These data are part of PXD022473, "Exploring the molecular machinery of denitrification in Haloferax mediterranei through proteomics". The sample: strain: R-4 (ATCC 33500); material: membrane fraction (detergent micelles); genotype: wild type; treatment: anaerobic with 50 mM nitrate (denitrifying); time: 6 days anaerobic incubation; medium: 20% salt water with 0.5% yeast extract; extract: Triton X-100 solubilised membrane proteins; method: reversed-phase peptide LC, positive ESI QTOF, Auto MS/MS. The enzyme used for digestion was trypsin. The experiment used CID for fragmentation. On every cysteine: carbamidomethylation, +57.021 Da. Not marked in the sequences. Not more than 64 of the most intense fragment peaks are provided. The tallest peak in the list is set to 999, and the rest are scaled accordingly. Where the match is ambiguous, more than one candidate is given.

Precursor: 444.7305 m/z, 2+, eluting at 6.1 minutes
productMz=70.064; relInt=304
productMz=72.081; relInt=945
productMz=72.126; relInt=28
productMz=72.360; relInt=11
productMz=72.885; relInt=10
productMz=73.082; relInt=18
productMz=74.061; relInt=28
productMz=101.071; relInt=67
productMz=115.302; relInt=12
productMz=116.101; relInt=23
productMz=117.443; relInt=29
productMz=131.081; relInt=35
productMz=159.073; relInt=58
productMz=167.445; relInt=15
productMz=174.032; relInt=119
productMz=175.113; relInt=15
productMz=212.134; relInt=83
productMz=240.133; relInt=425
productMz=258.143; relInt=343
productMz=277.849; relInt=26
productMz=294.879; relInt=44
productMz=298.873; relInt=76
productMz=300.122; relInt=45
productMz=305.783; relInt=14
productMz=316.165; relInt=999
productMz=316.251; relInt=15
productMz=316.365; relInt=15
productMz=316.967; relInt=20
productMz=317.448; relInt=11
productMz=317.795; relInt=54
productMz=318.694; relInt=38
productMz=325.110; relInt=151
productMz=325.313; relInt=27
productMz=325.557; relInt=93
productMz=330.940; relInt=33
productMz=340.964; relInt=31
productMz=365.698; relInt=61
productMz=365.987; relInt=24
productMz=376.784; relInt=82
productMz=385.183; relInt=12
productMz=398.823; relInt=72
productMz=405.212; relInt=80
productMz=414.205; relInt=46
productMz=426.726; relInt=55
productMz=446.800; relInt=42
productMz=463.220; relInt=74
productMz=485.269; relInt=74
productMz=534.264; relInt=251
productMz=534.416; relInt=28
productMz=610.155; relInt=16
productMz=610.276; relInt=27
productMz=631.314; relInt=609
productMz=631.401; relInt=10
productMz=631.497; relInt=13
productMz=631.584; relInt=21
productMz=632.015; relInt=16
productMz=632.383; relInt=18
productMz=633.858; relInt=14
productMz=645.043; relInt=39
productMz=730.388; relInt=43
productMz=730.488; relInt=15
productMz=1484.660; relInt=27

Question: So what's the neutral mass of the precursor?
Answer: Computed: 887.446 Da. Method: (m/z − 1.00728) × 2.

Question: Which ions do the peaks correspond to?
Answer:
- y4, 463.220
- y5, 534.264
- y6, 631.314
- y6 2+, 316.165
- y7, 730.388
- y7 2+, 365.698
- b3, 258.143
- b3-H2O, 240.133
- b7-NH3, 610.276
- a2, 131.081
- imm. P, 70.064
- imm. V, 72.081
- imm. T, 74.061

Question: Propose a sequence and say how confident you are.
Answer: GTVPANSSR
Estimated probability: 0.95

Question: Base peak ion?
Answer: Peak m/z 316.165 -> y6 2+: the last 6 residues (PANSSR), charge 2+.

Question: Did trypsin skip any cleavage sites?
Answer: The peptide contains none.

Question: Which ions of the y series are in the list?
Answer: y4, y5, y6 and y7.